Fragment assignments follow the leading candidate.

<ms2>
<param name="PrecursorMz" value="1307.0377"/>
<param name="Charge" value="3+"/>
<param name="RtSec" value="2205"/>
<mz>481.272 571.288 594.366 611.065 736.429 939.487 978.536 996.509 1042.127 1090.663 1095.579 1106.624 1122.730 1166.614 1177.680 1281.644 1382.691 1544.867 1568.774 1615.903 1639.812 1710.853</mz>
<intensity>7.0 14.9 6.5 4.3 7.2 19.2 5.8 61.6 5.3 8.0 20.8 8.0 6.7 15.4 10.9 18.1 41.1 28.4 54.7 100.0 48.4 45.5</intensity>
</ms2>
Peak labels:
1615.903,b16
996.509,y10
1568.774,y15
1639.812,y16
1710.853,y17
1382.691,y14
1544.867,b15
1095.579,y11
939.487,y9
1281.644,y13
1166.614,y12
571.288,y5
1106.624,b11
978.536,b10
Sequences that fit:
- GPNGLSPEILKPDLIAPGVNILAAWTDAVGPTGLPSDPR - 0.90
Chemical formula: C177H284N46O54
Precursor error: +0.6 ppm
Bonds covered: 14 of 38
Protein: Subtilisin-like protease SBT1.6 (SBT1.6, O49607)
Observed mass: 3918.091 Da
Order not shown by the fragments: G1-L10, P12-I15, P17-L22, P31-L34, P35-R39

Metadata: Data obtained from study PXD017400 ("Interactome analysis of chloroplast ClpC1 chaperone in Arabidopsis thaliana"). Biological source: Arabidopsis thaliana. Sample conditions: material: rosette leaf, StrepTactin affinity eluate. The digestion used trypsin. The mass spectrometer used for acquisition was Q Exactive.